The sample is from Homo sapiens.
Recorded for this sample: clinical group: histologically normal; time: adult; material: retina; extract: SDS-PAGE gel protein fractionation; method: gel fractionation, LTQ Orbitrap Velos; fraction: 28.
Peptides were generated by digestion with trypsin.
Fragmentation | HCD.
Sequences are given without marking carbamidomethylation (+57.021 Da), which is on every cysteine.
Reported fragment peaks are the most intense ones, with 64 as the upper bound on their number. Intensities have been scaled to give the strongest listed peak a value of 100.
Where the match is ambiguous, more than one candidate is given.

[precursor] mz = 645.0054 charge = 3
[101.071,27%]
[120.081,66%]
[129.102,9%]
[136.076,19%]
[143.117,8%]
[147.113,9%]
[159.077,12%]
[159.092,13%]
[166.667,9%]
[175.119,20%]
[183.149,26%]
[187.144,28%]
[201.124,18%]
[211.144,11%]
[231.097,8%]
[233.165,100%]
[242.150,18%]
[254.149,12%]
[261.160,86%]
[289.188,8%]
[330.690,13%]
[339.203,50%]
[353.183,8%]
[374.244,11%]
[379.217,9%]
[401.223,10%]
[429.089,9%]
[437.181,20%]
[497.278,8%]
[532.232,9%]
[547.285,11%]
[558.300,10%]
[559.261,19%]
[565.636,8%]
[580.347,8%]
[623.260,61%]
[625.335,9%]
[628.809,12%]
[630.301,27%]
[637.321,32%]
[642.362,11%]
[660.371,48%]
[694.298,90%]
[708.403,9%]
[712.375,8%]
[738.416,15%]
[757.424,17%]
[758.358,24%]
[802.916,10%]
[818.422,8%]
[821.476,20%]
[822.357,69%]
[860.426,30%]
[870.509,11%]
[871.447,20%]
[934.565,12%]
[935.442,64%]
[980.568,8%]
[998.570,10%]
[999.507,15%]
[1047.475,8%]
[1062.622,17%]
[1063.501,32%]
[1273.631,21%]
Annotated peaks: 175.12 [y1]; 437.18 [y3]; 623.26 [y4]; 694.30 [y5]; 822.36 [y6]; 935.44 [y7]; 1063.50 [y8]; 1273.63 [y10]; 637.32 [y10++]; 261.16 [b2]; 374.24 [b3]; 660.37 [b6]; 757.42 [b7]; 870.51 [b8]; 998.57 [b9]; 559.26 [y4-CH4SO]; 630.30 [y5-CH4SO]; 758.36 [y6-CH4SO]; 871.45 [y7-CH4SO]; 999.51 [y8-CH4SO]; 628.81 [y10-NH3++]; 642.36 [b6-H2O]; 233.17 [a2]; 159.08 [int(SA)]; 183.15 [int(PL-CO)]; 201.12 [int(LS)]; 211.14 [int(PL)]; 242.15 [int(LQ)]; 339.20 [int(QPL)]; 580.35 [int(PLQLQ)]; 101.07 [Imm-Q]; 120.08 [Imm-F]; 159.09 [Imm-W]
Leading candidate: FLLSAQPLQLQAWM(ox)DR, 99%
Formula: C88H137N23O24S | Calculated monoisotopic mass: 1931.9928 Da | Precursor mass error: +0.8 ppm | Share of listed intensity explained: 75% | Bonds covered: 11 of 15 | Protein's organism: Homo sapiens